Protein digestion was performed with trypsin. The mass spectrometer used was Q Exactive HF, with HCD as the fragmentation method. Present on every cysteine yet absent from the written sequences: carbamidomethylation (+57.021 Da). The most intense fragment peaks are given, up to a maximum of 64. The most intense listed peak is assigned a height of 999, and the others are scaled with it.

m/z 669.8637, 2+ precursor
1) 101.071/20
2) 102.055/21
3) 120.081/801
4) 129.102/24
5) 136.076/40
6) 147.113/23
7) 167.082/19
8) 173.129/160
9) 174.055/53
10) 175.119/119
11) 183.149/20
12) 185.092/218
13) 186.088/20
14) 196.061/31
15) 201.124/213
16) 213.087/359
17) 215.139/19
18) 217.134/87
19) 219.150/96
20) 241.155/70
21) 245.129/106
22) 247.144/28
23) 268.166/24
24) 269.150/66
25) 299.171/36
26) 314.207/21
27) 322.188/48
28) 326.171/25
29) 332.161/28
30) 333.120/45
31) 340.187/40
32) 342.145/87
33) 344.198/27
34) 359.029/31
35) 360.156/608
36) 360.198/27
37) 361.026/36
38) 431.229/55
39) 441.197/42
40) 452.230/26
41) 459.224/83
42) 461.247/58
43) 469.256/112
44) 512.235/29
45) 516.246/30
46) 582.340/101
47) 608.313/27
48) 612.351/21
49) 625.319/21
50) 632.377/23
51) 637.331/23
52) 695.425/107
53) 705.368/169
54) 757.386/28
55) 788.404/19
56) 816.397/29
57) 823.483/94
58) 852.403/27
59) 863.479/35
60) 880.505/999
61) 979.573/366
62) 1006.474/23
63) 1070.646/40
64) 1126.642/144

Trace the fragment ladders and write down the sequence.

The precursor ion at m/z 669.8637 carries charge 2+, so its neutral mass is 1337.713 Da.

The y series goes from the C-terminus, and its starting value is water plus a proton (19.018):
y1 175.119: +156.101 = R
y2 322.188: +147.069 = F
y3 469.256: +147.068 = F
y4 582.340: +113.084 = L/I
y5 695.425: +113.085 = L/I
y6 823.483: +128.058 = Q
y7 880.505: +57.022 = G
y8 979.573: +99.068 = V
y9 1126.642: +147.069 = F
Last y ion to whole peptide (MH+): 212.08 = a gap (could be D + P, in either order)

The b ladder begins at 1.007 (a proton) and is read from the N-terminus:
b2 213.087: +212.080 = a gap (could be D + P, in either order)
b3 360.156: +147.069 = F
b4 459.224: +99.068 = V
b5 516.246: +57.022 = G
b7 757.386: +241.140 = a gap (could be L/I + Q, in either order)

Putting the steps together: {212.080}FVGQLLFFR. This is not a full sequence. L = Leu or Ile.

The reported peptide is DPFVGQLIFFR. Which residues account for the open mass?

212.080 = DP (calculated 212.080)
Peptide mass: 1337.713 Da (calculated).

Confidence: confident, 99%
Labelled peaks: 101.071 = Imm-Q, 120.081 = Imm-F, 175.119 = y1, 185.092 = a2, 186.088 = int. GQ, 213.087 = b2, 217.134 = int. PF-28, 219.150 = int. FV-28, 245.129 = int. PF, 247.144 = int. FV, 299.171 = int. GQL, 322.188 = y2, 332.161 = a3, 342.145 = b3-18, 344.198 = int. PFV, 360.156 = b3, 431.229 = a4, 452.230 = y3-17, 459.224 = b4, 469.256 = y3, 516.246 = b5, 582.340 = y4, 612.351 = y10^2, 695.425 = y5, 757.386 = b7, 823.483 = y6, 863.479 = y7-17, 880.505 = y7, 979.573 = y8, 1126.642 = y9